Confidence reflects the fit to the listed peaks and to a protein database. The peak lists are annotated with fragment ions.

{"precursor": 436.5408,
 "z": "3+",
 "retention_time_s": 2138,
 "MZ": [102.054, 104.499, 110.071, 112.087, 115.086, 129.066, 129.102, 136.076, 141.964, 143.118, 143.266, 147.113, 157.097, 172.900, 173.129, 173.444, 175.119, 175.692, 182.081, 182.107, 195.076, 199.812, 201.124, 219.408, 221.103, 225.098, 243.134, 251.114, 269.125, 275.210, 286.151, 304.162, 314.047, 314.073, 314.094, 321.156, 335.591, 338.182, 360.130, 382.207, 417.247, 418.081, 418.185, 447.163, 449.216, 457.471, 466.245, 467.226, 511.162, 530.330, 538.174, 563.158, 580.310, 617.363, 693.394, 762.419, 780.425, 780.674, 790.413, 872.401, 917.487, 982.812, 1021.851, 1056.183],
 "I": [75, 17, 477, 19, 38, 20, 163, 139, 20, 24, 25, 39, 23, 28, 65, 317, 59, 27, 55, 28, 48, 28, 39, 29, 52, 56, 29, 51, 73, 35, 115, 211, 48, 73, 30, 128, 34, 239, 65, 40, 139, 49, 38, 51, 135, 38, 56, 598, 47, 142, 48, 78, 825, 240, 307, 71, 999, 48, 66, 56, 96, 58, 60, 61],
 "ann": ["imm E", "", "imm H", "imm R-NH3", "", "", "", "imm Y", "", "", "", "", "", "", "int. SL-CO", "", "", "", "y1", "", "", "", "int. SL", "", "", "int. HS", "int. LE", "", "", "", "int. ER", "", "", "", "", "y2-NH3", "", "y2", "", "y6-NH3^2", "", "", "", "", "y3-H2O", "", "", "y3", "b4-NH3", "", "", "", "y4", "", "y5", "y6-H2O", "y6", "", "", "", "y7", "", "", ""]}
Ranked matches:
1. NEM[+15.9949]HSLLERY (0.99)
Chemical formula: C55H86N16O19S; Monoisotopic mass: 1306.5976 Da; Mass error: +2.3 ppm; Cleavages seen: 7 of 9; Protein match: Protein NEDD1 (NEDD1, Q8NHV4); Position in protein: 627-636; Organism: Homo sapiens; Observed mass: 1306.601 Da; Residues the ladder does not order: N1-M3

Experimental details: The material is from Homo sapiens. Note that the peptides were measured with no protease digestion. Instrument | Orbitrap Fusion.